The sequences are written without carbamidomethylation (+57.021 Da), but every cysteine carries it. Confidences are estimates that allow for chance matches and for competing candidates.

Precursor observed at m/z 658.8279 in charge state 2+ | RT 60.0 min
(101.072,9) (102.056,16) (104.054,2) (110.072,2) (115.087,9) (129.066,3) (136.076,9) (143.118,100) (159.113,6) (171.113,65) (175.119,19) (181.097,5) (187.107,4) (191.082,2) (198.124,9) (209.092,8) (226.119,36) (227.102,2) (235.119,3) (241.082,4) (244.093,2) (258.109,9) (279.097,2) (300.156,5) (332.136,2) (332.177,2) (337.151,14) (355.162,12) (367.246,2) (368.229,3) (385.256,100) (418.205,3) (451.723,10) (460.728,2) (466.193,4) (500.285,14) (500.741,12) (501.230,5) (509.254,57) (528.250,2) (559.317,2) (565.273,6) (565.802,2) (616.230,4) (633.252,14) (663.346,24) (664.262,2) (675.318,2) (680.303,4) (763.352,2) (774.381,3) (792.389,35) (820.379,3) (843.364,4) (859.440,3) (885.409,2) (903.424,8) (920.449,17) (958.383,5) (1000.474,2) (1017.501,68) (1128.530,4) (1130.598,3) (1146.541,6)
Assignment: GIEPQEYDPLR, near certain
Modifications: none
Error: +0.3 ppm
Matched intensity: 87%
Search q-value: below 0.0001
From protein: Peptidase inhibitor I78 family protein (Pden_2623, A1B5B6)
Protein positions: 103-113
Protein's organism: Paracoccus denitrificans
Order taken from the database: G1-I2, P9-L10
Annotation: 101.072 [imm Q] | 102.056 [imm E] | 136.076 [imm Y] | 143.118 [a2] | 171.113 [b2] | 175.119 [y1] | 198.124 [internal PQ-28] | 209.092 [internal EP-18] | 226.119 [internal PQ] | 227.102 [internal EP] | 258.109 [internal QE] | 279.097 [internal YD] | 300.156 [b3] | 332.177 [y5^2] | 337.151 [internal EPQ-18] | 355.162 [internal EPQ] | 367.246 [y3-18] | 368.229 [y3-17] | 385.256 [y3] | 451.723 [y7-18^2] | 460.728 [y7^2] | 500.285 [y4] | 500.741 [y8-17^2] | 509.254 [y8^2] | 633.252 [internal PQEYD] | 663.346 [y5] | 774.381 [y6-18] | 792.389 [y6] | 903.424 [y7-17] | 920.449 [y7] | 1000.474 [y8-17] | 1017.501 [y8] | 1128.530 [y9-18] | 1146.541 [y9]

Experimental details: The sample was taken from Paracoccus denitrificans PD1222. Sample details: strain: PD1222; material: cells; time: mid-exponential phase; extract: SDS lysate, tryptic peptides (SP3). The digesting enzyme was trypsin. Spectra were acquired on Q Exactive.